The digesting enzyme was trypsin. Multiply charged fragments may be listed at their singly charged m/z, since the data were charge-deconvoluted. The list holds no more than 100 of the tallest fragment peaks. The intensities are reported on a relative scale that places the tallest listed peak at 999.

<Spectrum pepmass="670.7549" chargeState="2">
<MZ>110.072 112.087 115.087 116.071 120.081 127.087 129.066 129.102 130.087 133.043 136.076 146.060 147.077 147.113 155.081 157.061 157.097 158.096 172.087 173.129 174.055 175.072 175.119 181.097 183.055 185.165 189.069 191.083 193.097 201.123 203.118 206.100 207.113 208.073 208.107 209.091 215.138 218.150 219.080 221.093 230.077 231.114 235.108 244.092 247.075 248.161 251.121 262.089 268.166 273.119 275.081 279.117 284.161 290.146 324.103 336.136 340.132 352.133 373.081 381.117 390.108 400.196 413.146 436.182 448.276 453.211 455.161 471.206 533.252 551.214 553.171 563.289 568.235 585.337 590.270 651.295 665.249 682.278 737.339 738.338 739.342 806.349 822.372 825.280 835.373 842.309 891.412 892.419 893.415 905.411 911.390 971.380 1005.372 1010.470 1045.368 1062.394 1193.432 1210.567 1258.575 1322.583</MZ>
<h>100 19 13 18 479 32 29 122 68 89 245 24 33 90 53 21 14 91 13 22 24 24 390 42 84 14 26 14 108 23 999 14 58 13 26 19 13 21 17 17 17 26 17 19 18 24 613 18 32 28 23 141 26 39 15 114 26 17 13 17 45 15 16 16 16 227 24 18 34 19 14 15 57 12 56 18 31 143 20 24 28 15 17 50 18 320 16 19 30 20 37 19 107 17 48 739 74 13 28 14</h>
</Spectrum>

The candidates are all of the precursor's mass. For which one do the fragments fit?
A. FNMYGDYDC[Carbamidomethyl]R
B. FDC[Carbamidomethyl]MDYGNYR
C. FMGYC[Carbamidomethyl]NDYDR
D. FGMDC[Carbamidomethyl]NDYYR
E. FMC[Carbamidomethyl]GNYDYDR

It's C: FMGYC[Carbamidomethyl]NDYDR.

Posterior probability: 0.99
Labelled peaks: R-NH3 immonium at 112.087, F immonium at 120.081, C(cam) immonium at 133.043, Y immonium at 136.076, y1 at 175.119, internal MG at 189.069, internal GY-CO at 193.097, internal GY at 221.093, internal ND at 230.077, a2 at 251.121, y2-NH3 at 273.119, internal C[Carbamidomethyl]N at 275.081, b2 at 279.117, y2 at 290.146, internal YC[Carbamidomethyl] at 324.103, b3 at 336.136, internal MGY at 352.133, internal C[Carbamidomethyl]ND at 390.108, y6-NH3²⁺ at 413.146, y3-NH3 at 436.182, y3 at 453.211, y4-NH3 at 551.214, internal YC[Carbamidomethyl]ND at 553.171, y4 at 568.235, y5-NH3 at 665.249, y5 at 682.278, y6-NH3 at 825.280, y6 at 842.309, y7 at 1005.372, y8-NH3 at 1045.368, y8 at 1062.394, y9 at 1193.432